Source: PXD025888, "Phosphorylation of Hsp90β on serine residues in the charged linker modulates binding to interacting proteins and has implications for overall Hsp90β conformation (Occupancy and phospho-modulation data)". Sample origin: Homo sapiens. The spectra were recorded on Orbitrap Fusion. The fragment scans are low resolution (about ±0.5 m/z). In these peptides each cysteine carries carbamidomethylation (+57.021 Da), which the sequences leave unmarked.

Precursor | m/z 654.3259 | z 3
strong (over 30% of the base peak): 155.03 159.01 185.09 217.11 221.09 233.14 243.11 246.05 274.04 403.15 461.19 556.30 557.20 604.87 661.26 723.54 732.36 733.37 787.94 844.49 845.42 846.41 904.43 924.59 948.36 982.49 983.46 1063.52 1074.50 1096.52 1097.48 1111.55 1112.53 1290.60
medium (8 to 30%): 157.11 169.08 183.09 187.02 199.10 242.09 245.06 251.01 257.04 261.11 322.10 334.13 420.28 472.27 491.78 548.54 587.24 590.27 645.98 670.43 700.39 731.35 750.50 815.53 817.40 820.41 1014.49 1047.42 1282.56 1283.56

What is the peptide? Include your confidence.
ICLEYWNHLAAELYR[+10.0083]
Est. probability: 99%

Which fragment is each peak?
[(732.36, "y6"), (845.42, "y7"), (274.04, "b2"), (246.05, "a2"), (1096.52, "y9"), (185.09, "y1"), (787.94, "y12^2"), (982.49, "y8"), (844.49, "y13^2"), (733.37, "y6 isotope"), (159.01, "imm. W"), (661.26, "y5"), (1097.48, "y9 isotope"), (723.54, "y11^2"), (924.59, "y14^2"), (846.41, "y7 isotope"), (461.19, "y3"), (983.46, "y8 isotope"), (1282.56, "y10 or b10-18"), (491.78, "y8^2"), (590.27, "y4")]